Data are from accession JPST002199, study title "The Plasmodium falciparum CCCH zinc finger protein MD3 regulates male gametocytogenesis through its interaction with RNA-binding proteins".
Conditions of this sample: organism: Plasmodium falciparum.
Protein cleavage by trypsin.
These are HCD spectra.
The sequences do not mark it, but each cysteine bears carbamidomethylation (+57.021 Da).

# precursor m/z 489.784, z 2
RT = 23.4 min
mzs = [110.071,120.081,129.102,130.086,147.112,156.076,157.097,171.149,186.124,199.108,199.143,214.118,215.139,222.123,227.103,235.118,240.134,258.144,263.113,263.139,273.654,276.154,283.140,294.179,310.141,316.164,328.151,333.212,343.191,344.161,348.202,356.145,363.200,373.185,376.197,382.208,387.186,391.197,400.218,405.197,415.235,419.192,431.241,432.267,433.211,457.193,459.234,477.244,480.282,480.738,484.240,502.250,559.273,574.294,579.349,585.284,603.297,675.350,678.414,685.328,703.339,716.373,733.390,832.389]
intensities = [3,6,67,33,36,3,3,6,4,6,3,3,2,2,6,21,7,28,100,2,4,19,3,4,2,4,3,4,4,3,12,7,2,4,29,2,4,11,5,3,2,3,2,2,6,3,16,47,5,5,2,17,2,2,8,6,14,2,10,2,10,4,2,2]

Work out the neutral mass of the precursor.
Mass (neutral) 977.553 Da, computed as (m/z − 1.00728) × 2.

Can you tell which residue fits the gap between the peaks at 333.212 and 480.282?
The match is phenylalanine (F): gap 147.070, residue mass 147.068.

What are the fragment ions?
147.112 -> y1; 333.212 -> y3; 480.282 -> y4; 579.349 -> y5; 678.414 -> y6; 432.267 -> y8²⁺; 400.218 -> b4; 733.390 -> b7; 129.102 -> y1-H2O; 130.086 -> y1-NH3; 283.140 -> b3-H2O; 382.208 -> b4-H2O; 120.081 -> imm. F

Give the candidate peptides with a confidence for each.
DGKVVFSVK (99%)

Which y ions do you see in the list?
y1, y3, y4, y5, y6 and y8.

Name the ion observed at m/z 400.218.
m/z 400.218: b4, the first 4 residues (DGKV), charge 1+.